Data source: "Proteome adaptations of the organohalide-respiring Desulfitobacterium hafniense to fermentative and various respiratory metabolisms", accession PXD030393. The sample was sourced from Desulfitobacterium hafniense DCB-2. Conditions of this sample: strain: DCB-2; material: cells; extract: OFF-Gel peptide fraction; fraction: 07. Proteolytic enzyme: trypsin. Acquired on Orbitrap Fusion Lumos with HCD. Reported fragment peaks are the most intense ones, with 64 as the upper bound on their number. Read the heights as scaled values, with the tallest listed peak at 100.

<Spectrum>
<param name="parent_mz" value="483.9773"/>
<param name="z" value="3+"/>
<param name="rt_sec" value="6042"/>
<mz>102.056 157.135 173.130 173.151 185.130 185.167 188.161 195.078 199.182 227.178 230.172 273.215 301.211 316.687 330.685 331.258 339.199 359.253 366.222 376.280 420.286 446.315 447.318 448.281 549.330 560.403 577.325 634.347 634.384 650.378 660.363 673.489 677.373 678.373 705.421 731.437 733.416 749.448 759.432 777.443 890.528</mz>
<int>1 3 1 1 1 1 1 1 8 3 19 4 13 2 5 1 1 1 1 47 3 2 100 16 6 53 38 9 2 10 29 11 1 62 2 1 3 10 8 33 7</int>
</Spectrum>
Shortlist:
- [+229.1629]-AFETVILAK[+229.1629] 0.99
Formula: C63[13C]8H118N12[15N]2O17
Calculated monoisotopic mass: 1448.9008 Da
Error: +6.4 ppm
Bonds covered: 8 of 8
Protein: Hydrogen:quinone oxidoreductase (Dhaf_2742, B8FWF6)
Protein positions: 381-389
Protein's organism: Desulfitobacterium hafniense
Neutral mass: 1448.910 Da
Residues whose order the peaks leave open: none
Assigned peaks:
y(2): 447.318
b(4): 678.373
y(3): 560.403
y(1): 376.280
b(3): 577.325
b(5): 777.443
b(4)-H2O: 660.363
intact tag: 230.172
b(2): 448.281
b(1): 301.211
y(4): 673.489
a(5): 749.448
a(4): 650.378
b(5)-H2O: 759.432
IL-CO internal: 199.182
b(6): 890.528
a(3): 549.330
a(1): 273.215
a(2): 420.286
LA-CO internal: 157.135
IL internal: 227.178
LA internal: 185.130
imm. E: 102.056
y(1)-NH3: 359.253